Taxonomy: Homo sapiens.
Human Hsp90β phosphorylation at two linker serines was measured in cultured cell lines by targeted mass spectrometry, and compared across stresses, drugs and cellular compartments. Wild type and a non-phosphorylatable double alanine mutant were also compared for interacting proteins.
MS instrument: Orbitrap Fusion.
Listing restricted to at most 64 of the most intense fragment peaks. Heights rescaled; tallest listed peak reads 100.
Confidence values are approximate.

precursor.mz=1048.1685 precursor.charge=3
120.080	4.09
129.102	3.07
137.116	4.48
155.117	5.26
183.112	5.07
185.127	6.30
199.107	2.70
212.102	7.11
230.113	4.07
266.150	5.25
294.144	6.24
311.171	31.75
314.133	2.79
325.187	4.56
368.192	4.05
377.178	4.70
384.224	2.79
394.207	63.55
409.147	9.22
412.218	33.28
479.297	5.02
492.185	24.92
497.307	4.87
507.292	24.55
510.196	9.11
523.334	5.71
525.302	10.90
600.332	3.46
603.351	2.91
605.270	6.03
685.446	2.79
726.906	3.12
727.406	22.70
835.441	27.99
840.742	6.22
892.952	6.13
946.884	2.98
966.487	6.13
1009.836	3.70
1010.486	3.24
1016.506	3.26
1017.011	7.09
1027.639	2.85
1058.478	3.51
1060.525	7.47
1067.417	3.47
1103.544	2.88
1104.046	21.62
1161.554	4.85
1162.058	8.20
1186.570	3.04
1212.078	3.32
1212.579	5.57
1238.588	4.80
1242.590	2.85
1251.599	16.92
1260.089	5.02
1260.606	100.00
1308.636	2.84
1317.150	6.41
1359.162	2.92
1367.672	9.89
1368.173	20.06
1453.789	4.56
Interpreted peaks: {"imm(F)": 120.080, "b2-H3PO4": 183.112, "y1": 185.127, "internal PT": 199.107, "internal QT-H2O": 212.102, "internal QT": 230.113, "b3-H3PO4": 311.171, "internal PTD": 314.133, "b3": 409.147, "b4-H3PO4": 412.218, "b4-H2O": 492.185, "b4": 510.196, "y9++": 523.334, "b5-H3PO4": 525.302, "y10++": 603.351, "b5-H2O": 605.270, "y6": 685.446, "y12++": 727.406, "y14++": 835.441, "y15++": 892.952, "y16++": 966.487, "y17++": 1017.011, "y18++": 1060.525, "y19++": 1104.046, "y20++": 1161.554, "y20++ isotope": 1162.058, "y21++": 1212.078, "y21++ isotope": 1212.579, "y22-H2O++": 1251.599, "y22++": 1260.606, "y23-NH3++": 1308.636, "y23++": 1317.150, "y24-NH3++": 1359.162, "y24++": 1367.672, "y24++ isotope": 1368.173, "y12": 1453.789}
Assignment: S(ph)LQTLPTDSSTFDTDTFC(cam)PPR(+10)PK(+8)PVAR(+10) (0.99)
Chemical formula: C114[13C]18H209N26[15N]10O47PS
Calculated monoisotopic mass: 3141.4837 Da
Mass error: +0.0 ppm
Matched intensity: 70%
Protein: Mitochondrial dynamics protein MIEF1 (MIEF1, Q9NQG6)
Position in protein: 94-120
Protein's organism: Homo sapiens
Neutral mass: 3141.484 Da
Stretches of unproven order: S1-Q3, T14-D15, T16-F17, P19-R21, P22-A26